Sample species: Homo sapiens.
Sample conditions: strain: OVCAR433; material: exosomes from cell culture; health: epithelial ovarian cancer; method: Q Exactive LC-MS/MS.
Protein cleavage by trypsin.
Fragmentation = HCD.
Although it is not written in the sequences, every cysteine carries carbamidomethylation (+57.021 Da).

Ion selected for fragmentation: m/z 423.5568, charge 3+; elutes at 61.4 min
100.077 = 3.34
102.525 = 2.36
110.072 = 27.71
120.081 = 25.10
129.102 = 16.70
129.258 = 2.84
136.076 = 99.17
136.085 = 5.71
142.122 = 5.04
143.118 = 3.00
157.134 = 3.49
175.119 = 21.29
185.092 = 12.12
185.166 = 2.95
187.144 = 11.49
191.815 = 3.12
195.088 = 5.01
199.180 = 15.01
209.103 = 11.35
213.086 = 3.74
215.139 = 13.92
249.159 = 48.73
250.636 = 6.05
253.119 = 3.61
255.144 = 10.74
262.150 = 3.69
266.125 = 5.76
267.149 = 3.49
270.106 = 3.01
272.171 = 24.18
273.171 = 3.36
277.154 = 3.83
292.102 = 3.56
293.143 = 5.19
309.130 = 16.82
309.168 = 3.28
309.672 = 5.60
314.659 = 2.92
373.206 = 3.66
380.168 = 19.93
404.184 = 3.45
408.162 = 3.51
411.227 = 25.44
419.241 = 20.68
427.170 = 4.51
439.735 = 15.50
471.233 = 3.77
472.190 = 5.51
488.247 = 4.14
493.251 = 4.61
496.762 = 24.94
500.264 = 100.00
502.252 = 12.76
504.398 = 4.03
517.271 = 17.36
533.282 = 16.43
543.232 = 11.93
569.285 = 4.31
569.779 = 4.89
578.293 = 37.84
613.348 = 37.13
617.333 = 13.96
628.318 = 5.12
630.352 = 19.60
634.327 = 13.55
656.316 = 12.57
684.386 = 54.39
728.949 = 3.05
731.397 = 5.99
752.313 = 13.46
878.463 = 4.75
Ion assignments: 500.26 y4+; 136.08 imm Y; 684.39 y6+; 249.16 a2+; 578.29 y10++; 613.35 y5+; 110.07 imm H; 411.23 y7++; 496.76 y9++; 272.17 y2+; 175.12 y1+; 419.24 int. HALP; 380.17 int. NGHA; 309.13 int. NGH; 439.74 y8++; 656.32 b6+; 209.10 int. HA; 255.14 y2-NH3+; 250.64 y4++; 266.13 int. GHA; 293.14 b5++; 628.32 a6+; 195.09 int. GH; 569.78 y10-NH3++; 878.46 y8+; 488.25 y9-NH3++; 277.15 b2+
Candidates:
  LYNGHALPMPR - secure
Modified residues: none
Formula: C57H89N17O14S
Monoisotopic mass: 1267.6496 Da
Precursor mass error: -0.8 ppm
Matched intensity: 67%
Bond coverage: 9 of 10
Protein: Peroxidasin homolog (PXDN, Q92626)
Residues: 786-796
Species: Homo sapiens
Residues whose order the peaks leave open: P8-M9